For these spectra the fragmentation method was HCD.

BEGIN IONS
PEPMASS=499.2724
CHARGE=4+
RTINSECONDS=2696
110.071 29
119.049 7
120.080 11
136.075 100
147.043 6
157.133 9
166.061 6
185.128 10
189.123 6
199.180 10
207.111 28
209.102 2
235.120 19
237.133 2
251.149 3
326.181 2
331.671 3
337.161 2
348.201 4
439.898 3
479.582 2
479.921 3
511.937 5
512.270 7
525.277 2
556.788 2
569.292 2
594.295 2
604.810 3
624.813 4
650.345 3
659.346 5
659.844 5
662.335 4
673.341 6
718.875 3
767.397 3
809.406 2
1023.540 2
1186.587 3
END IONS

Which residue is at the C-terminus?
Alanine (A)

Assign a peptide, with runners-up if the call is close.
- YALLPHLYTLFHQAHVA: firm, 99%

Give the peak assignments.
ion	m/z
immonium H	110.07
immonium F	120.08
immonium Y	136.08
internal AL-CO	157.13
internal AL	185.13
y2	189.12
a2	207.11
internal AH	209.10
internal PH	235.12
internal HV	237.13
internal HL	251.15
y3	326.18
y6++	331.67
internal HQA	337.16
b6++	348.20
y12+++	479.58
y12+++ iso1	479.92
y13+++	511.94
y9++	512.27
y5	525.28
y11++	650.35
y6	662.34
y12++	718.88
y13++	767.40
y7	809.41
y9	1023.54
y10	1186.59

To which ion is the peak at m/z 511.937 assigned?
m/z 511.937: y13+++, the last 13 residues (PHLYTLFHQAHVA), charge 3+.

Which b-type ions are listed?
b6.